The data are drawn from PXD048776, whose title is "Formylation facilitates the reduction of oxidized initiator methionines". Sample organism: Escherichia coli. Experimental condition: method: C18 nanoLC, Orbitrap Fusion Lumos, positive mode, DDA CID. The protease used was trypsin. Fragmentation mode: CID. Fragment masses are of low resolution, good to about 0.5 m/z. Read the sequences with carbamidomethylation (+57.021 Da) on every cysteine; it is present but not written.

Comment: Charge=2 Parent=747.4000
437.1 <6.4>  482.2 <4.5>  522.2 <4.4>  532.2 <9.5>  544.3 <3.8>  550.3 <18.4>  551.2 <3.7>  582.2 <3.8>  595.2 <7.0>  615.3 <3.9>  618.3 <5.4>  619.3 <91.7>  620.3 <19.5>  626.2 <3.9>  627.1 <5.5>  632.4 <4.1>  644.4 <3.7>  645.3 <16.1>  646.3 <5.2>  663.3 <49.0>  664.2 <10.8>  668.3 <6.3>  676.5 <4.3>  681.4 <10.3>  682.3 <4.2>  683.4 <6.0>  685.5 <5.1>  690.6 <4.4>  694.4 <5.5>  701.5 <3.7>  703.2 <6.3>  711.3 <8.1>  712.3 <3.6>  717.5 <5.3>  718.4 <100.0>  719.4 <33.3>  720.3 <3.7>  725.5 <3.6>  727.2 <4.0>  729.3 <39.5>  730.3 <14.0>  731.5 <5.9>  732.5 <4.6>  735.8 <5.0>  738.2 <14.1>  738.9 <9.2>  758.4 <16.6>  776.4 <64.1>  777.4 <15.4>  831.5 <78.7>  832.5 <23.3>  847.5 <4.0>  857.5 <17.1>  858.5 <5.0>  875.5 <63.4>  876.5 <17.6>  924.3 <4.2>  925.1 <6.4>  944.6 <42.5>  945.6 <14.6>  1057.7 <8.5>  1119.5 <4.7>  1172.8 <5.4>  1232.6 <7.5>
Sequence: M(+31.99)SADLLIVPFIDK, probable, 85% or none of these, outside chance, 15%
Theoretical neutral mass: 1492.7847 Da
Precursor error: +0.5 ppm
Bond coverage: 8 of 12
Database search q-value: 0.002
Source protein: Universal stress protein D (uspD, P0AAB8)
Protein positions: 130-142
Neutral mass: 1492.785 Da
Order not fixed by the main ion series: M1-A3, P9-F10, D12-K13
Peaks accounted for: y5 619.3; y6 718.4; y7 831.5; y8 944.6; y9 1057.7; y10 1172.8; b4 437.1; b5 550.3; b6 663.3; b7 776.4; b8 875.5; b10 1119.5; b11 1232.6; y6-NH3 701.5; b5-H2O 532.2; b6-H2O 645.3; b7-H2O 758.4; b8-H2O 857.5; a8 847.5; parent-H2O^2 738.2; b5 13C 551.2; y5 13C 620.3; b6-H2O 13C 646.3; b6 13C 664.2; y6 13C 719.4; b7 13C 777.4; y7 13C 832.5; b8-H2O 13C 858.5; b8 13C 876.5; y8 13C 945.6